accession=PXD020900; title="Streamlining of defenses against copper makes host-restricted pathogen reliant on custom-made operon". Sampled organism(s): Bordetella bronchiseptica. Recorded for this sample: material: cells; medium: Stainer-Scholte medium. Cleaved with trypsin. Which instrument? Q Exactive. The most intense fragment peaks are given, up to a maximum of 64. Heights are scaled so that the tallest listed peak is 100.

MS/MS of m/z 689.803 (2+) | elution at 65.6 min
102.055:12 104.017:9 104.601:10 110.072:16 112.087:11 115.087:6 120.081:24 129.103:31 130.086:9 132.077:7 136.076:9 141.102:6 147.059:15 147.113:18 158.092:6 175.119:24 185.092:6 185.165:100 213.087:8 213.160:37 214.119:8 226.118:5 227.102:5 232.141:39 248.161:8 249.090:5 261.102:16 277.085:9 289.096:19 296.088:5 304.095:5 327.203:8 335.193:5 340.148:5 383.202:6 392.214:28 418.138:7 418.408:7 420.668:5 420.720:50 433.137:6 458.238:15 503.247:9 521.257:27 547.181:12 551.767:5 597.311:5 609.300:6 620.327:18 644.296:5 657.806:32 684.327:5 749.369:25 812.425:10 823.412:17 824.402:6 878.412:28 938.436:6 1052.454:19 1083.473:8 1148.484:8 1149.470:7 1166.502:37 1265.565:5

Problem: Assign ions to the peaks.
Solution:
102.055	Imm-E
112.087	Imm-R-NH3
120.081	Imm-F
158.092	y1-NH3
175.119	y1
213.087	b2-CH4SO
232.141	y2
249.090	a2
277.085	b2
383.202	PER internal
420.720	y7^2+
458.238	y4
551.767	y9^2+
597.311	y5-NH3
609.300	PERPE internal
657.806	precursor-CH4SO^2+
823.412	y7-NH3
938.436	y8-NH3
1083.473	b9-CH4SO

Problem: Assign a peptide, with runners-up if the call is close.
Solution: {"M(+15.99)EFDPERPEGR": "high"}

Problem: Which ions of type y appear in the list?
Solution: y1, y2, y4, y7 and y9.

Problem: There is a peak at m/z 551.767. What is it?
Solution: The ion y9^2+ gives the peak at m/z 551.767; it corresponds to the last 9 residues (FDPERPEGR), charge 2+.

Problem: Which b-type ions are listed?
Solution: b2.

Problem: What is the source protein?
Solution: Phosphoenolpyruvate synthase (ppsA, A0ABR4RGW5), residues 260 to 270.